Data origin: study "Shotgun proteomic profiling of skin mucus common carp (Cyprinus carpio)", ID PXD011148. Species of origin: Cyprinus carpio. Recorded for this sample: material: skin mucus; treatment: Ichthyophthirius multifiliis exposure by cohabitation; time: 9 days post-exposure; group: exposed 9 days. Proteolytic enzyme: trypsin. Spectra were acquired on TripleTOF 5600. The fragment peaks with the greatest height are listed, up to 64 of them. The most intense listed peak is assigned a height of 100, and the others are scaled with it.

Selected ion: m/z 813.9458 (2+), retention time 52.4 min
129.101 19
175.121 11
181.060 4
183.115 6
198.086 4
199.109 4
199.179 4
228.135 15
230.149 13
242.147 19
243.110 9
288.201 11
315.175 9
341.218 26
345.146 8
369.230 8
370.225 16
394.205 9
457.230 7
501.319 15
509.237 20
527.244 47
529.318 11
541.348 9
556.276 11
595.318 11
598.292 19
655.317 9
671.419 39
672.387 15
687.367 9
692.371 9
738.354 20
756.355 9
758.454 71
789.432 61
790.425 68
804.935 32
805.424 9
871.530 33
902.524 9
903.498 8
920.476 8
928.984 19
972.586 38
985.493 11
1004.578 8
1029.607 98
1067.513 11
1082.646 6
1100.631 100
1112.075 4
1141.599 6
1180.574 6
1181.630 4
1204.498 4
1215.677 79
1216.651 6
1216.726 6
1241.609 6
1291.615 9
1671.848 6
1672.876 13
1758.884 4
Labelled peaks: 175.12 y1 +R, 288.20 y2 +L, 501.32 y4 +NV, 671.42 y6 +GL, 758.45 y7 +S, 871.53 y8 +I, 972.59 y9 +T, 1029.61 y10 +G, 1100.63 y11 +A, 1215.68 y12 +D, 672.39 y13²⁺ +K, 527.24 b5, 598.29 b6 +A, 655.32 b7 +G, 756.36 b8 +T, 1082.65 y11-H2O, 394.21 b4-H2O, 509.24 b5-H2O, 738.35 b8-H2O, 804.94 prec-H2O²⁺, 805.42 prec-NH3²⁺, 228.14 internal LN, 230.15 internal TK
Best candidate: (pyro)-QATKDAGTISGLNVLR
Posterior probability: 0.99
Alternatives: n/a
Precursor error: +2.1 ppm
Backbone bonds with an ion: 11 of 15
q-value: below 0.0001
Precursor neutral mass: 1625.877 Da
Residues whose order the peaks leave open: Q1-T3, G11-L12, N13-V14